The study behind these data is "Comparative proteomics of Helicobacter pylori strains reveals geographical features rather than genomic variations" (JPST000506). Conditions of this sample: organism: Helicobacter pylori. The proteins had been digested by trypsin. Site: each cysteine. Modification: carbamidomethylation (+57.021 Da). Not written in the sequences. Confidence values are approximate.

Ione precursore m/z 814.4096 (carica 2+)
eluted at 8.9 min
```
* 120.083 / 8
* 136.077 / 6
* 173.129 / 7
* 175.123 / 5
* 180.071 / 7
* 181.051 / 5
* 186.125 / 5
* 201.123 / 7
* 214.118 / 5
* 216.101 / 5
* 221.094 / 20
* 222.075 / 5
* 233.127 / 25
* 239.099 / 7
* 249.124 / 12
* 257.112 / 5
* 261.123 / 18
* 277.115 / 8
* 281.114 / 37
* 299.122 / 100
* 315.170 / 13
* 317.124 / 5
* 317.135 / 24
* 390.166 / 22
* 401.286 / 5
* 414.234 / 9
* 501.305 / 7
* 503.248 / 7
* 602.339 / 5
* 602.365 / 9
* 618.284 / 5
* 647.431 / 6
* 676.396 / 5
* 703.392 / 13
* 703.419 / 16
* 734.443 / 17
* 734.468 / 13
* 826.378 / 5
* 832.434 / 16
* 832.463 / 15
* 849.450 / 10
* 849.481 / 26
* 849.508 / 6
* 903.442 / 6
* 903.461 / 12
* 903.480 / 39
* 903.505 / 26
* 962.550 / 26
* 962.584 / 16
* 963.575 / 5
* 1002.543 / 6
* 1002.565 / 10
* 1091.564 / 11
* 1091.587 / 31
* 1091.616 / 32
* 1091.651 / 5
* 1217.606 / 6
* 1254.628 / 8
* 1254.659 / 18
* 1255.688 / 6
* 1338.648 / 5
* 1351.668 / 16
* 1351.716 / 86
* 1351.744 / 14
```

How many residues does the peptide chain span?
The peptide has 13 residues.

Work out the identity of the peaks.
401.286 y3; 647.431 y5; 734.468 y6; 849.481 y7; 962.550 y8; 1091.616 y9; 1254.659 y10; 1351.716 y11; 277.115 b2; 832.463 y7-NH3; 249.124 a2; 390.166 int(EPY); 503.248 int(PYEL); 120.083 immonium F; 136.077 immonium Y

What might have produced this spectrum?
FEPYELDSFVLLR
Match probability: 99%
Competing matches: none in contention

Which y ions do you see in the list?
y3, y5, y6, y7, y8, y9, y10 and y11.